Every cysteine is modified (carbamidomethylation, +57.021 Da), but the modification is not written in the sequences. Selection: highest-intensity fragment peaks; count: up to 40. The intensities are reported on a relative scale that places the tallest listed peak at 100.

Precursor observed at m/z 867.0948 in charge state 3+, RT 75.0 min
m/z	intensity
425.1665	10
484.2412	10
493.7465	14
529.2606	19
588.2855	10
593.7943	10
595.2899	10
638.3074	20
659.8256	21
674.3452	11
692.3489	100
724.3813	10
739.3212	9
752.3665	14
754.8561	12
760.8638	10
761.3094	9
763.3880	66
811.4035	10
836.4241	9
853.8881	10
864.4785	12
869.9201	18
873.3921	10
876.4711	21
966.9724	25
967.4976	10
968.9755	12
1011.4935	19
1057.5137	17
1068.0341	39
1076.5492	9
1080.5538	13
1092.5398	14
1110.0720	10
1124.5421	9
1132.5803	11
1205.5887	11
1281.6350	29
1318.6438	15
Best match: SDPPQITDILSNPESEIAPSWFR 90%
Mods: none; Formula: C116H175N29O39; Error: +0.9 ppm; Bonds covered: 8 of 22; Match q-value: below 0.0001; Residues the ladder does not order: S1-I6, T7-L10, S11-N12, P13-E14, S15-E16, S20-R23
Ion assignments: y4 at 595.29; b6 at 638.31; y11 2+ at 659.83; y5-H2O at 674.35; y5 at 692.35; y6 at 763.39; y7 at 876.47; b10 at 1080.55; y9 at 1092.54; b12 at 1281.64; y11 at 1318.64

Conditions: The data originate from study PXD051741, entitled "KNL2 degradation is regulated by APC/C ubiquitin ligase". The sample originates from Arabidopsis thaliana. Sample conditions: extract: IgG bead affinity purification, in-gel tryptic digest. Proteins were cut into peptides with trypsin. Measurements were performed with maXis as the instrument.